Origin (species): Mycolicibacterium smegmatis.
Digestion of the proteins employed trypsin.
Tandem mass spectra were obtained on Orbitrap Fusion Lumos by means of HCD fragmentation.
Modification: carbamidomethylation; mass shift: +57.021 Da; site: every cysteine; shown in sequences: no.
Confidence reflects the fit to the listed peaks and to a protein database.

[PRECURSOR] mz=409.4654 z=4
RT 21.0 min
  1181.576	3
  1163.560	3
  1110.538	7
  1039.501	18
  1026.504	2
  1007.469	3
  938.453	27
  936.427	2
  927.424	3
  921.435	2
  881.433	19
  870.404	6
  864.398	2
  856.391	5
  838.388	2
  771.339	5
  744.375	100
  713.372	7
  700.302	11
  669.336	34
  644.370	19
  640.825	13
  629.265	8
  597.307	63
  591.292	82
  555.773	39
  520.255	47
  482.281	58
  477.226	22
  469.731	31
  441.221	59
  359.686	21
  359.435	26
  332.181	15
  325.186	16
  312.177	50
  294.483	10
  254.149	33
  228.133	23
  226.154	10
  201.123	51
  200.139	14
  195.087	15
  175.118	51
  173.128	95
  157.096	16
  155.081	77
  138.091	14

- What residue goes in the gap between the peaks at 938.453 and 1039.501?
  The peaks are 101.048 apart, matching threonine (T) with residue mass 101.048.

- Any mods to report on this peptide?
  No.

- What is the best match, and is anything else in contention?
  VTPGVAATGHFDAVHR (confidence 99%)

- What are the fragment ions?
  {"int(PG)": 155.081, "int(GV)": 157.096, "a2+": 173.128, "y1+": 175.118, "int(GH)": 195.087, "b2+": 201.123, "int(GVA)": 228.133, "int(PGV)": 254.149, "y7+++": 294.483, "y2+": 312.177, "int(PGVA)": 325.186, "y14++++": 359.435, "y14++++ 13C": 359.686, "y7++": 441.221, "y8++": 469.731, "y4+": 482.281, "y9++": 520.255, "y10++": 555.773, "y11++": 591.292, "y5+": 597.307, "y12++": 640.825, "y13++": 669.336, "y6+": 744.375, "y7+": 881.433, "y8-NH3+": 921.435, "y8+": 938.453, "y9+": 1039.501, "y10+": 1110.538, "y11-H2O+": 1163.560, "y11+": 1181.576}